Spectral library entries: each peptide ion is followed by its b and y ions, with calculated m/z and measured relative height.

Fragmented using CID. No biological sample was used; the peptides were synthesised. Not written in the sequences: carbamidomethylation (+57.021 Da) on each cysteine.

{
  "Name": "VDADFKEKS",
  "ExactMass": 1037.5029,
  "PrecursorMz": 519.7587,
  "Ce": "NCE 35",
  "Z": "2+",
  "peaks": [[215.103, 0.340, "b2"], [234.145, 0.060, "y2"], [286.140, 0.090, "b3"], [319.679, 0.110, "y5++"], [363.187, 0.060, "y3"], [377.193, 0.030, "y6++"], [401.167, 0.160, "b4"], [412.711, 1.000, "y7++"], [467.237, 0.660, "b8++"], [470.225, 0.460, "y8++"], [491.282, 0.140, "y4"], [548.235, 0.060, "b5"], [638.351, 0.280, "y5"], [676.330, 0.020, "b6"], [753.378, 0.200, "y6"], [805.373, 0.110, "b7"], [824.415, 0.350, "y7"], [933.468, 0.040, "b8"], [939.442, 0.100, "y8"]]
}

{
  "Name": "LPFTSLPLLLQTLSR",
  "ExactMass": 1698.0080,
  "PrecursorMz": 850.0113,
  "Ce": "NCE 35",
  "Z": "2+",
  "peaks": [[262.151, 0.010, "y2"], [358.213, 0.020, "b3"], [415.758, 0.020, "y7++"], [459.260, 0.030, "b4"], [476.283, 0.030, "y4"], [520.827, 0.010, "y9++"], [546.292, 0.060, "b5"], [577.369, 0.040, "y10++"], [604.341, 0.060, "y5"], [659.376, 0.140, "b6"], [717.425, 0.110, "y6"], [744.943, 0.020, "y13++"], [793.469, 0.090, "y14++"], [830.509, 0.050, "y7"], [869.513, 0.010, "b8"], [943.594, 0.020, "y8"], [982.597, 0.040, "b9"], [1040.646, 1.000, "y9"], [1095.681, 0.020, "b10"], [1153.730, 0.130, "y10"], [1223.740, 0.030, "b11"], [1240.762, 0.110, "y11"], [1341.810, 0.080, "y12"], [1437.872, 0.100, "b13"], [1488.878, 0.040, "y13"]]
}

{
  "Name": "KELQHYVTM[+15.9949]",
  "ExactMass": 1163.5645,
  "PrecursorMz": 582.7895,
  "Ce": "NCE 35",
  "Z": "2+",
  "peaks": [[166.053, 0.050, "y1"], [258.145, 0.030, "b2"], [267.101, 0.690, "y2"], [366.169, 0.110, "y3"], [371.229, 0.070, "b3"], [400.208, 0.050, "b6++"], [449.743, 0.160, "b7++"], [454.221, 0.010, "y7++"], [499.287, 0.110, "b4"], [500.267, 0.360, "b8++"], [529.233, 0.280, "y4"], [636.346, 0.350, "b5"], [666.292, 0.350, "y5"], [794.350, 0.060, "y6"], [799.410, 0.280, "b6"], [898.478, 1.000, "b7"], [907.434, 0.120, "y7"], [999.526, 0.320, "b8"], [1036.477, 0.120, "y8"]]
}

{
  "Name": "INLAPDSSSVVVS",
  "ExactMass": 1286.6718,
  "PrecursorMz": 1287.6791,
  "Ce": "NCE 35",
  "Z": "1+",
  "peaks": [[509.308, 0.020, "b5"], [624.335, 0.030, "b6"], [711.367, 0.010, "b7"], [779.378, 0.020, "y8"], [798.399, 0.040, "b8"], [876.431, 0.480, "y9"], [885.431, 0.030, "b9"], [947.468, 0.100, "y10"], [984.500, 0.320, "b10"], [1060.552, 0.040, "y11"], [1083.568, 0.510, "b11"], [1182.636, 1.000, "b12"]]
}

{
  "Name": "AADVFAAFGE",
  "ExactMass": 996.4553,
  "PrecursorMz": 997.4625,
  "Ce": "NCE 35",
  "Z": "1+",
  "peaks": [[494.225, 0.040, "y5"], [504.245, 0.040, "b5"], [575.282, 0.140, "b6"], [641.293, 0.070, "y6"], [646.320, 0.390, "b7"], [740.361, 0.030, "y7"], [793.388, 1.000, "b8"], [850.409, 0.320, "b9"], [855.388, 0.020, "y8"]]
}

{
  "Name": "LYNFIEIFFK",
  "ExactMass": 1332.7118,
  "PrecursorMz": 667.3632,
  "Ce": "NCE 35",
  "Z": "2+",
  "peaks": [[277.155, 0.150, "b2"], [294.181, 0.080, "y2"], [342.192, 0.070, "y5++"], [391.198, 0.170, "b3"], [398.734, 0.030, "y6++"], [441.250, 0.370, "y3"], [472.268, 0.030, "y7++"], [529.289, 0.210, "y8++"], [538.266, 0.280, "b4"], [554.334, 0.700, "y4"], [610.821, 0.260, "y9++"], [651.350, 0.240, "b5"], [683.376, 0.410, "y5"], [780.393, 0.110, "b6"], [796.460, 0.520, "y6"], [893.477, 0.130, "b7"], [943.529, 0.370, "y7"], [1040.545, 0.120, "b8"], [1057.572, 1.000, "y8"], [1187.614, 0.120, "b9"], [1220.635, 0.060, "y9"]]
}

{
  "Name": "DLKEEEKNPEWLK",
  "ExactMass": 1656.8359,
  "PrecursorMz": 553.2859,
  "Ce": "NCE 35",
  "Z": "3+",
  "peaks": [[229.118, 0.200, "b2"], [260.197, 0.050, "y2"], [336.689, 0.225, "y5++"], [357.213, 0.050, "b3"], [372.674, 0.275, "b6++"], [393.711, 0.075, "y6++"], [436.722, 0.150, "b7++"], [446.276, 0.150, "y3"], [457.758, 0.150, "y7++"], [486.256, 0.150, "b4"], [493.743, 0.325, "b8++"], [522.280, 0.450, "y8++"], [542.269, 0.375, "b9++"], [575.319, 0.075, "y4"], [586.801, 0.075, "y9++"], [606.791, 0.150, "b10++"], [615.298, 0.375, "b5"], [651.322, 0.375, "y10++"], [672.372, 0.950, "y5"], [699.830, 0.125, "b11++"], [715.370, 1.000, "y11++"], [744.341, 0.225, "b6"], [756.372, 0.300, "b12++"], [771.912, 0.075, "y12++"], [786.414, 0.375, "y6"], [872.436, 0.225, "b7"], [914.509, 0.050, "y7"]]
}

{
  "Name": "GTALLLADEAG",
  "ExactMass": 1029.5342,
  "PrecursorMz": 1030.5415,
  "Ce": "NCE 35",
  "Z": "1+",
  "peaks": [[456.282, 0.020, "b5"], [569.366, 0.050, "b6"], [575.267, 0.040, "y6"], [640.403, 0.090, "b7"], [688.351, 0.030, "y7"], [755.430, 0.080, "b8"], [801.435, 0.020, "y8"], [884.472, 0.410, "b9"], [955.509, 1.000, "b10"], [973.520, 0.030, "y10"]]
}

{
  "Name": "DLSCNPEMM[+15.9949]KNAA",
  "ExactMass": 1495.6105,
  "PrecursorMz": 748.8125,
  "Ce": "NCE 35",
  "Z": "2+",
  "peaks": [[275.135, 0.020, "y3"], [316.150, 0.020, "b3"], [403.230, 0.050, "y4"], [550.265, 0.060, "y5"], [590.224, 0.130, "b5"], [591.241, 0.070, "y10++"], [611.749, 0.020, "b10++"], [634.757, 0.310, "y11++"], [668.770, 0.160, "b11++"], [681.306, 0.100, "y6"], [687.277, 0.060, "b6"], [691.299, 0.040, "y12++"], [704.289, 1.000, "b12++"], [816.319, 0.040, "b7"], [907.401, 0.180, "y8"], [947.360, 0.050, "b8"], [1021.444, 0.060, "y9"], [1094.395, 0.060, "b9"], [1181.475, 0.020, "y10"], [1222.490, 0.030, "b10"], [1268.507, 0.020, "y11"]]
}

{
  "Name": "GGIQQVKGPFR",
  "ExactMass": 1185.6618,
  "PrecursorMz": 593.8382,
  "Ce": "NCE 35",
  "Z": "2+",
  "peaks": [[175.119, 0.030, "y1"], [228.134, 0.060, "b3"], [356.193, 0.060, "b4"], [416.245, 0.020, "y7++"], [419.240, 0.140, "y3"], [476.262, 1.000, "y4"], [480.275, 0.080, "y8++"], [484.251, 0.090, "b5"], [536.817, 0.120, "y9++"], [565.327, 0.110, "y10++"], [583.320, 0.220, "b6"], [604.357, 0.510, "y5"], [703.425, 0.300, "y6"], [711.415, 0.030, "b7"], [768.436, 0.080, "b8"], [831.484, 0.280, "y7"], [959.542, 0.090, "y8"], [1012.557, 0.060, "b10"]]
}